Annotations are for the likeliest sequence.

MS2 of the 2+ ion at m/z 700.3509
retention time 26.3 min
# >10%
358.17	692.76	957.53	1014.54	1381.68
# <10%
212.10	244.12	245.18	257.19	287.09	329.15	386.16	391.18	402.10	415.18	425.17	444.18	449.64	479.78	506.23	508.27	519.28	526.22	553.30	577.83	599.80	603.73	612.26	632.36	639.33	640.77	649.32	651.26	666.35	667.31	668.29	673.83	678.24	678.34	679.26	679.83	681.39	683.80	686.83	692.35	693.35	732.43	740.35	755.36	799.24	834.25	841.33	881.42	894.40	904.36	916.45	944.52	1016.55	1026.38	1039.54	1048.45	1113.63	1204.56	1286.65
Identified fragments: b4+ at 287.09, GDGV internal at 329.15, b5+ at 386.16, b6-H2O+ at 425.17, y5+ at 519.28, y6+ at 632.36, PEVIAE internal at 639.33, b8-H2O+ at 651.26, b10+ at 881.42, y9+ at 957.53, y10+ at 1014.54, y11+ at 1113.63
Sequence: GGDGVGPEVIAEATK - 0.75; or none of these - 0.25

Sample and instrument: organism=Periconia digitata. Sample details: strain: Y3 (CNCM I-4278); material: mycelium. Proteins were digested with trypsin. Instrument: timsTOF Pro.